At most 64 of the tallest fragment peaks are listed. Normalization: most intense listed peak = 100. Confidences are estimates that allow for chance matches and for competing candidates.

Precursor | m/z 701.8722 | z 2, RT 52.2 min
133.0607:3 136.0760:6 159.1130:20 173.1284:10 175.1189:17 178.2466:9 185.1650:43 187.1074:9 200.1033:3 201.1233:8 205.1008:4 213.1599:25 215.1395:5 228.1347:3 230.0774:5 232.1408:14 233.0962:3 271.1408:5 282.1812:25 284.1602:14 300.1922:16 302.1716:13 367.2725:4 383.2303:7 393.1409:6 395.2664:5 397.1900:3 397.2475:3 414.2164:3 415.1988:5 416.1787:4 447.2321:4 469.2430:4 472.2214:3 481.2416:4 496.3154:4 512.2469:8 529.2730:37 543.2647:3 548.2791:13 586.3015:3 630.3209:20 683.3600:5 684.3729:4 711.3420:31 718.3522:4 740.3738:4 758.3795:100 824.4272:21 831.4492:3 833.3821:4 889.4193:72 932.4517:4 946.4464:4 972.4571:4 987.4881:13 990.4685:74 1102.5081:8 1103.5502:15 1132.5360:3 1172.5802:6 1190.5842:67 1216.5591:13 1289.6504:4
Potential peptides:
- IVSLTMGATPAEGR - 0.99
Monoisotopic mass: 1401.7286 Da | Mass error: +0.9 ppm | Bond coverage: 10 of 13 | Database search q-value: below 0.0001 | Stretches of unproven order: G7-A8, P10-E12
Fragment assignments:
133.0607 3 ?
136.0760 6 ?
159.1130 20 ?
173.1284 10 internal SL-CO
175.1189 17 y1
178.2466 9 ?
185.1650 43 a2
187.1074 9 ?
200.1033 3 ?
201.1233 8 internal SL
205.1008 4 internal TM-CO
213.1599 25 b2
215.1395 5 internal LT
228.1347 3 ?
230.0774 5 ?
232.1408 14 y2
233.0962 3 internal TM
271.1408 5 ?
282.1812 25 b3-H2O
284.1602 14 internal SLT-H2O
300.1922 16 b3
302.1716 13 internal SLT
367.2725 4 ?
383.2303 7 ?
393.1409 6 ?
395.2664 5 b4-H2O
397.1900 3 ?
397.2475 3 ?
414.2164 3 ?
415.1988 5 ?
416.1787 4 ?
447.2321 4 ?
469.2430 4 ?
472.2214 3 ?
481.2416 4 ?
496.3154 4 b5-H2O
512.2469 8 y5-NH3
529.2730 37 y5
543.2647 3 ?
548.2791 13 ?
586.3015 3 ?
630.3209 20 y6
683.3600 5 ?
684.3729 4 b7-H2O
711.3420 31 ?
718.3522 4 ?
740.3738 4 y8-H2O
758.3795 100 y8
824.4272 21 ?
831.4492 3 ?
833.3821 4 ?
889.4193 72 y9
932.4517 4 ?
946.4464 4 ?
972.4571 4 y10-H2O
987.4881 13 ?
990.4685 74 y10
1102.5081 8 ?
1103.5502 15 y11
1132.5360 3 ?
1172.5802 6 y12-H2O
1190.5842 67 y12
1216.5591 13 ?
1289.6504 4 y13
Apparently also in the isolation window: SVNDYLYTASNR, charge 2, m/z 701.83; its peaks: 187.1074 b2, 416.1787 b4, 447.2321 y4, 548.2791 y5, 711.3420 y6, 824.4272 y7, 987.4881 y8, 1216.5591 y10

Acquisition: The specimen is from Moorella thermoacetica ATCC 39073. Conditions of this sample: strain: ATCC 39073. Enzymatic digestion was performed using trypsin. Acquisition: HCD on Orbitrap Fusion Lumos.